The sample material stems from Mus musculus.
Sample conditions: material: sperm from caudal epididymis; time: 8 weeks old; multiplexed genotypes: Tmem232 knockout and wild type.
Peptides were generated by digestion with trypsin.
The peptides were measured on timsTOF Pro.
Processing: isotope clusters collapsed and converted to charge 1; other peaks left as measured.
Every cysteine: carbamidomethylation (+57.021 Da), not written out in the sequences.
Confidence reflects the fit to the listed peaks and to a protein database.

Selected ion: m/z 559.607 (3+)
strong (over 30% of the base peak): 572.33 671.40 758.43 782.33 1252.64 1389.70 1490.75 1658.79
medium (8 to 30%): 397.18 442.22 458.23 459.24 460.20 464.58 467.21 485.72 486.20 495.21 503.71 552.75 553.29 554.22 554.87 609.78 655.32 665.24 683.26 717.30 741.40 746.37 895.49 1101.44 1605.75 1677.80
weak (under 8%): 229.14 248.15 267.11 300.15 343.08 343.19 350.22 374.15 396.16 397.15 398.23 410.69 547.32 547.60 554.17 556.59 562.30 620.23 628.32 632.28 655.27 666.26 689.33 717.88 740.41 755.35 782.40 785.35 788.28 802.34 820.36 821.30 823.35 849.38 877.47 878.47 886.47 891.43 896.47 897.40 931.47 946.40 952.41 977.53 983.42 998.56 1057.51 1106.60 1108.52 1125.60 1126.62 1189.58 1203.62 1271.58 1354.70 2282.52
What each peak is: {"y3": 459.24, "y4": 572.33, "y5": 671.40, "y6": 758.43, "y7": 895.49, "y9(2+)": 562.30, "y10": 1252.64, "y11": 1389.70, "y12": 1490.75, "b5": 554.22, "b6": 683.26, "b7": 782.33, "b8(2+)": 460.20, "b9(2+)": 503.71, "b11(2+)": 609.78, "y3-NH3": 442.22, "y6-H2O": 740.41, "y6-NH3": 741.40, "y7-H2O": 877.47, "y8-NH3": 977.53, "y9-H2O(2+)": 553.29, "b6-H2O": 665.24, "a6": 655.27, "int. HE": 267.11, "int. VLH": 350.22}
Shortlist:
1) GETHEEVHSVLHFR (99%)
Bonds covered: 10 of 13
Source protein: Heparin cofactor 2 (Serpind1, P49182)
Residues: 150-163
Order not fixed by the main ion series: G1-E2, H12-R14